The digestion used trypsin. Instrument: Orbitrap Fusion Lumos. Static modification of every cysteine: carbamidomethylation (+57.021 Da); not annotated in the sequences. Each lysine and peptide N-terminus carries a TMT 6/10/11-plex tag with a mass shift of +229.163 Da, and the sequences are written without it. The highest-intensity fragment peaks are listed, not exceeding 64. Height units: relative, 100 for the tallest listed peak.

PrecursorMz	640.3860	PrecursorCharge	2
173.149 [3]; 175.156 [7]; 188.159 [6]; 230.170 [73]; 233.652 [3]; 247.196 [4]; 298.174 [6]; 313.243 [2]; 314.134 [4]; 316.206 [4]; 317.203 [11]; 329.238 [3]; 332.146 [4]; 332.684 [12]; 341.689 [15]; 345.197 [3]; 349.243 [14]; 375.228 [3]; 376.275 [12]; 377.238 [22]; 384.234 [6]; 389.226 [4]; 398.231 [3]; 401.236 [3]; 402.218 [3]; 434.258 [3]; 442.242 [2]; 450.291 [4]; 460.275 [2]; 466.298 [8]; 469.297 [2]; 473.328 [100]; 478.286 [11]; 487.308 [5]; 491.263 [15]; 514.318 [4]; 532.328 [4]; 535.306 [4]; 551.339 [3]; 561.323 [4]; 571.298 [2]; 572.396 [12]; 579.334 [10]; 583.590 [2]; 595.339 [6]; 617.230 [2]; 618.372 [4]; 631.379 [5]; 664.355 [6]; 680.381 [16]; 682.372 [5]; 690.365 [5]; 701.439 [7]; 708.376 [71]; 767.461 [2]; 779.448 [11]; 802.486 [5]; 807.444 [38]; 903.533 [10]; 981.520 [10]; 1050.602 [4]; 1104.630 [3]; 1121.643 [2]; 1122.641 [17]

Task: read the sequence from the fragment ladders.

From precursor m/z 640.3860 and charge 2+, the neutral mass comes to 1278.757 Da.

For the y series, read from the C-terminus and start from water plus a proton (19.018):
y1 376.275: +357.257 = K(+229.16)
y2 473.328: +97.053 = P
y3 572.396: +99.068 = V
y4 701.439: +129.043 = E
y5 802.486: +101.047 = T
y6 903.533: +101.047 = T
Taking the last y ion from MH+ leaves 376.23 = F with the terminal +229.16

b fragments, read from the N-terminus, starting with one proton (1.007):
b1 377.238: +376.231 = F with the terminal +229.16
b2 478.286: +101.048 = T
b3 579.334: +101.048 = T
b4 708.376: +129.042 = E
b5 807.444: +99.068 = V
Final b -> MH+ less water: 454.31 = a mass that would fit K(+229.16) + P

The peptide that matches is FTTEVPK, with a calculated mass of 1278.759 Da.

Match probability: 99%
Fragment assignments: 473.328 y2, 230.170 cleaved tag, 708.376 b4, 807.444 b5, 377.238 b1, 680.381 a4, 349.243 a1, 376.275 y1, 572.396 y3, 779.448 a5, 478.286 b2, 903.533 y6, 579.334 b3, 701.439 y4, 690.365 b4-H2O, 802.486 y5, 631.379 precursor-H2O++, 450.291 a2, 561.323 b3-H2O, 314.134 internal TTE-H2O, 332.146 internal TTE, 551.339 a3, 460.275 b2-H2O